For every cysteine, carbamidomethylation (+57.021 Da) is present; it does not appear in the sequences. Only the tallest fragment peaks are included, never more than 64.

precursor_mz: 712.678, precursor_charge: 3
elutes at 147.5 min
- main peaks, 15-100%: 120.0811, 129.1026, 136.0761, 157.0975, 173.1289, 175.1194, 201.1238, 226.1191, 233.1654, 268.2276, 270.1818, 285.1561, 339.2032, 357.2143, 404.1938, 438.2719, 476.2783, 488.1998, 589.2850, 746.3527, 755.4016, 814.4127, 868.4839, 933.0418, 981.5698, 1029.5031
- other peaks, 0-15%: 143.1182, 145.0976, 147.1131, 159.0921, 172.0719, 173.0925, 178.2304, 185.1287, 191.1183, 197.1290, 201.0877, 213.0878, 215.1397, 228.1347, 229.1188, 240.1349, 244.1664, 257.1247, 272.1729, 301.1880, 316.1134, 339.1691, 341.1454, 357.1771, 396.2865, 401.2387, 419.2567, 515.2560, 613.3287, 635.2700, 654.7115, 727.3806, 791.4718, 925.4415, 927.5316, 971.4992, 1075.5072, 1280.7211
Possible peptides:
1) TAFDEAIAELDTLSEESYK(+4.03): very low
Precursor neutral mass: 2135.012 Da
Peak labels: immonium F at 120.0811; immonium Y at 136.0761; a2 at 145.0976; b2 at 173.0925; y3 2+ at 201.1238; y4-NH3 2+ at 257.1247; y3 at 401.2387; b6 at 635.2700; y6 at 746.3527; y9 at 1075.5072

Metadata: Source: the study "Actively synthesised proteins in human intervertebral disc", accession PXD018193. The sample was sourced from Homo sapiens. Sample details: material: nucleus pulposus; clinical group: adolescent idiopathic scoliosis (young, non-degenerated); treatment: ex vivo explant culture with heavy arginine and lysine in hypoxia (1% oxygen); time: 7 days; medium: arginine- and lysine-free alpha-MEM with 10% dialysed FBS, Arg6 and Lys4. Protease: trypsin. Instrument: Orbitrap Fusion Lumos, HCD.